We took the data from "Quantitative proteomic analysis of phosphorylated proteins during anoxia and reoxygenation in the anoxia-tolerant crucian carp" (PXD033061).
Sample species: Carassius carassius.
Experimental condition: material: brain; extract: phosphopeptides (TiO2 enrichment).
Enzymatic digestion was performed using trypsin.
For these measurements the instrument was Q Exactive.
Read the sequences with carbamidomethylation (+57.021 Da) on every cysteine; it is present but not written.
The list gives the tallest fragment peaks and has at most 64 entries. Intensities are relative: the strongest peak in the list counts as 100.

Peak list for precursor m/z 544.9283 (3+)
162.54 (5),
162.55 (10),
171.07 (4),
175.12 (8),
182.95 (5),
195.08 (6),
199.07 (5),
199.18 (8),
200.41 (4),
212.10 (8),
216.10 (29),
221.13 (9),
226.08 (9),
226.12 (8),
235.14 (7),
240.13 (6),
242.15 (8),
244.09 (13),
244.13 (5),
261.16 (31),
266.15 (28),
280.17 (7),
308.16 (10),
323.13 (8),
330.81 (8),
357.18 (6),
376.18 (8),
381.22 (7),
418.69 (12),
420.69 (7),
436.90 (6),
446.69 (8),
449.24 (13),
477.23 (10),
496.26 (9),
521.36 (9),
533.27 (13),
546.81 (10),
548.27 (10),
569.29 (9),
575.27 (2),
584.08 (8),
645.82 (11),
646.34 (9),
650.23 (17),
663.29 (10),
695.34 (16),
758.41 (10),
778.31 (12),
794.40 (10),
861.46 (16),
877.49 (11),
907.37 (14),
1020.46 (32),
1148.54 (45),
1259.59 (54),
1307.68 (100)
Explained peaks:
216.10 a2
226.08 b2-H2O
242.15 int. LQ
244.09 b2
244.13 y2-NH3
261.16 y2
357.18 b3
376.18 y3
477.23 y4
548.27 y5
663.29 y6
695.34 y12^2+
778.31 y7
907.37 y8
1020.46 y9
1148.54 y10
1259.59 y11-NH3
Top candidate: NELQKLEDDATDNK
Assignment confidence: confident, 99%
PTMs: none
Chemical formula: C66H109N19O29
Precursor mass error: -0.5 ppm
Cleavages seen: 11 of 13
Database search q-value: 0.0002
Protein: Cytoplasmic dynein 1 heavy chain 1 (LOC113098458, A0A6P6PDZ4)
Protein positions: 3413-3426
Stretches of unproven order: N1-E2, N13-K14